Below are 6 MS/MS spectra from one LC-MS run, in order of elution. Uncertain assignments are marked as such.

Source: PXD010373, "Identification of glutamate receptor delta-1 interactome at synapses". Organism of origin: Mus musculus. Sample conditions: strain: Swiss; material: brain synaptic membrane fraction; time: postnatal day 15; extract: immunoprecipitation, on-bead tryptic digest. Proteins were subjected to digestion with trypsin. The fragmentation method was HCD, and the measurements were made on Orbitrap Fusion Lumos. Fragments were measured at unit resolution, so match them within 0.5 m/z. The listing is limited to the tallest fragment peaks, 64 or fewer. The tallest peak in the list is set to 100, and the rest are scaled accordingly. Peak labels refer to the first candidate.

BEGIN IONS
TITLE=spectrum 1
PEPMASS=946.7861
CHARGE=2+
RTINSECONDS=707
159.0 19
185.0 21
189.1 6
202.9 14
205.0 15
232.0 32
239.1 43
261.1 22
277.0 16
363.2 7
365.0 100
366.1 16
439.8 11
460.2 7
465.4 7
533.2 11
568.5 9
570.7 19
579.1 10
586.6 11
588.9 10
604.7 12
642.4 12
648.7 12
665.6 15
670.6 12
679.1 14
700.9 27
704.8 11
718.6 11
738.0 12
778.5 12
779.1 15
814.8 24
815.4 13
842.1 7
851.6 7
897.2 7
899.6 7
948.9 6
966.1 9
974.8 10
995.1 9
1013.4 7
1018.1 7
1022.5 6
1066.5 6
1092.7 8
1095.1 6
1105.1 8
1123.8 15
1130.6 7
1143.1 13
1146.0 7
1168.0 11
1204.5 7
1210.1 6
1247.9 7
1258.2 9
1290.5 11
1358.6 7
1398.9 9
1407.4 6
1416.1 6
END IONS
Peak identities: no ion series assigned
Suggested sequence: unassigned

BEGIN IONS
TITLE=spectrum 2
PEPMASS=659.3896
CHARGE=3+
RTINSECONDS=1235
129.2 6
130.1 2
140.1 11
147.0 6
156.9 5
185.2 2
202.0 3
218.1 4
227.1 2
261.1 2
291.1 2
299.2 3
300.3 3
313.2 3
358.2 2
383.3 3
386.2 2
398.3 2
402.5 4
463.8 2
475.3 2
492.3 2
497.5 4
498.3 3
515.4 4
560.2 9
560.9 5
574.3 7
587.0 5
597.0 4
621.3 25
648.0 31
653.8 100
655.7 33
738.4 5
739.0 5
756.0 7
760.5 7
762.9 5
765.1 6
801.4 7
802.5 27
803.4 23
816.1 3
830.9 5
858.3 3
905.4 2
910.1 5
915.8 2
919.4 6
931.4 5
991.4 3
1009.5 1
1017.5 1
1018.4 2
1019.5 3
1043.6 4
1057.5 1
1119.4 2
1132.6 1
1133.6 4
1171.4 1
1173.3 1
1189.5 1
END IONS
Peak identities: no ion series assigned
Suggested sequence: none found

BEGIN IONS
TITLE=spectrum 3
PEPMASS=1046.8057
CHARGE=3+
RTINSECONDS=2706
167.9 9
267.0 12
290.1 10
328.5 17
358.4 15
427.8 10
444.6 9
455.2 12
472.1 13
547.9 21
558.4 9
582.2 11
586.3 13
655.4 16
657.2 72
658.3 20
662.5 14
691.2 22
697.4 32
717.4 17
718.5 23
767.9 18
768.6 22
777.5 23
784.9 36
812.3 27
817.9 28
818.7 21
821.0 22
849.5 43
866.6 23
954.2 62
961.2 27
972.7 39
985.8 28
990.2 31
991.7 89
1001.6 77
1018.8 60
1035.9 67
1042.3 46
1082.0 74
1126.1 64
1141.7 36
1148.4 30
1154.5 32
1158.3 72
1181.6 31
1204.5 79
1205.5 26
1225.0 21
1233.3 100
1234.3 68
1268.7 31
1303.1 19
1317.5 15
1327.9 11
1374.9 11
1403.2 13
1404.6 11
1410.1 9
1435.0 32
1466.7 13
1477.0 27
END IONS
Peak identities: no ion series assigned
Suggested sequence: unknown

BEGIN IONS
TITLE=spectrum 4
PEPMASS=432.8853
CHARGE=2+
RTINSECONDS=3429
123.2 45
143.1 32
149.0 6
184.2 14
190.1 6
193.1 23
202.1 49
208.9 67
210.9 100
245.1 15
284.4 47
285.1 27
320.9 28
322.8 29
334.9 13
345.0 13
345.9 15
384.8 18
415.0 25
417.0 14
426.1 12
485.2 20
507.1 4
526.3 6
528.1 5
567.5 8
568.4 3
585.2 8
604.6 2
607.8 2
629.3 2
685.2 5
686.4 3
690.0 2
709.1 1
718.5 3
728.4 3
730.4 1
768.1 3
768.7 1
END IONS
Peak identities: no ion series assigned
Suggested sequence: no reliable match

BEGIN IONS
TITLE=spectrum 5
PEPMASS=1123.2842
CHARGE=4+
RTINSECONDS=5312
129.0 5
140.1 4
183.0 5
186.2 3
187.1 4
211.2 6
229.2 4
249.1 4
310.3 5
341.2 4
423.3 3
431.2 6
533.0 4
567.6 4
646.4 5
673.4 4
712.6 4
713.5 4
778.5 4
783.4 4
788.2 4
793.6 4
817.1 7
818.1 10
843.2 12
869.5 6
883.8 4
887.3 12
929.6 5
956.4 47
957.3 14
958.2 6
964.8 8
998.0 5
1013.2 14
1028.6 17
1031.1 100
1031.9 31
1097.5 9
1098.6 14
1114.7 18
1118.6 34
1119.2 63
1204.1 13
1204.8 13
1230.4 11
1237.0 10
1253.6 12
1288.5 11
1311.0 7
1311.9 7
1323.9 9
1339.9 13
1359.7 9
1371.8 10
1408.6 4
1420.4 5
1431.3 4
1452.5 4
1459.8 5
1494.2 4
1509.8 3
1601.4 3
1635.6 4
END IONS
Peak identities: no ion series assigned
Suggested sequence: no confident match

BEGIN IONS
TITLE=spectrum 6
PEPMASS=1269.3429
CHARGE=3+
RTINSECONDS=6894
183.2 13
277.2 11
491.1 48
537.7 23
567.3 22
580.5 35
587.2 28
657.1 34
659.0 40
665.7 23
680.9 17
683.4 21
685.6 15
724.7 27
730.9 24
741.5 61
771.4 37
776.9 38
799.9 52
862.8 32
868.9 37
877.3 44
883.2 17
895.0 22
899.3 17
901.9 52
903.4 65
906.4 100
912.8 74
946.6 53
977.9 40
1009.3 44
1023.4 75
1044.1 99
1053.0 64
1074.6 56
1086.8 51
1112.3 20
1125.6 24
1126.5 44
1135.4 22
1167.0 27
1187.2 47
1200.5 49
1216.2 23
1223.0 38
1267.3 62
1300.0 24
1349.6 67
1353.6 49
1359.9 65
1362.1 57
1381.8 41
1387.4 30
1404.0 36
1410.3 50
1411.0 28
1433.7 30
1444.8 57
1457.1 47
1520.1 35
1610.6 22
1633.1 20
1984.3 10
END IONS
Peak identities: no ion series assigned
Suggested sequence: none found